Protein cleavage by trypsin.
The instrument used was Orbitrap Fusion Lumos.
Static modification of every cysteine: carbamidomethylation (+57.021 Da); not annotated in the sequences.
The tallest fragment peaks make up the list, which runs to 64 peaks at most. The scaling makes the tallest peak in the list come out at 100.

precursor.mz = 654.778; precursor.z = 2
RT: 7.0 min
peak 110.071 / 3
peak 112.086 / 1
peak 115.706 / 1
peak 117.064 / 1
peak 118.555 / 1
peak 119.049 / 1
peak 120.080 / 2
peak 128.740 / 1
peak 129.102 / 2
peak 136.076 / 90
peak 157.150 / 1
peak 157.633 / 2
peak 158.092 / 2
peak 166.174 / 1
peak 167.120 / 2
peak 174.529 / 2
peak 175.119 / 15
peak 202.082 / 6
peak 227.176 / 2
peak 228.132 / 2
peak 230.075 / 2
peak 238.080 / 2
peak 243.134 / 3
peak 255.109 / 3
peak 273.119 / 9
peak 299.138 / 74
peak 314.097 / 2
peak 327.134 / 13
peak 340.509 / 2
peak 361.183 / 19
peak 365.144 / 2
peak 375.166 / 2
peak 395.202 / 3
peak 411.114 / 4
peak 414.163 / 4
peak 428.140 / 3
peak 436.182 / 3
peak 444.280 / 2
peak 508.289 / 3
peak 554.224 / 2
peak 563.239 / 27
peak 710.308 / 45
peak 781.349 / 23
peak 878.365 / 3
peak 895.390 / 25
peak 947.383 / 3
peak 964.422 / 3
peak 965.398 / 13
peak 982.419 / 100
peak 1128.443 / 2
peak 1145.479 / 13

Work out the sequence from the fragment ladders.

The neutral mass calculated from the precursor m/z 654.778 and charge 2+ is 1307.541 Da.

y series, reading in from the C-terminus, initial value water plus a proton (19.018):
y1 175.119: +156.101 = R
y 361.183: +186.064 = tentatively W, or A + D, or E + G, order unknown
y 563.239: +202.056 = tentatively D + S, order unknown
y 710.308: +147.069 = F
y 781.349: +71.041 = A
y 895.390: +114.041 = N
y 982.419: +87.029 = S
y 1145.479: +163.060 = Y
Remaining mass between the last y ion and MH+: 163.07 = Y

b series, reading in from the N-terminus, initial value a proton (1.007):
b2 327.134: +326.127 = possibly Y + Y
b3 414.163: +87.029 = S

What the steps support is YYSNAF[202.056][186.064]R; they leave the rest open.

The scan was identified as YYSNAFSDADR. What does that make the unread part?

The gap of 202.056 is SD, calculated 202.059.
The gap of 186.064 is AD, calculated 186.064.
Total: 1307.542 Da calculated, 1307.541 Da from the precursor.

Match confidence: high, 99%
Identified fragments: 112.09 immonium R-NH3; 120.08 immonium F; 136.08 immonium Y; 158.09 y1-NH3+; 175.12 y1+; 202.08 int SN; 273.12 y2-NH3+; 299.14 a2+; 327.13 b2+; 361.18 y3+; 365.14 int YSN; 414.16 b3+; 436.18 int YSNA; 563.24 y5+; 710.31 y6+; 781.35 y7+; 878.37 y8-NH3+; 895.39 y8+; 964.42 y9-H2O+; 965.40 y9-NH3+; 982.42 y9+; 1128.44 y10-NH3+; 1145.48 y10+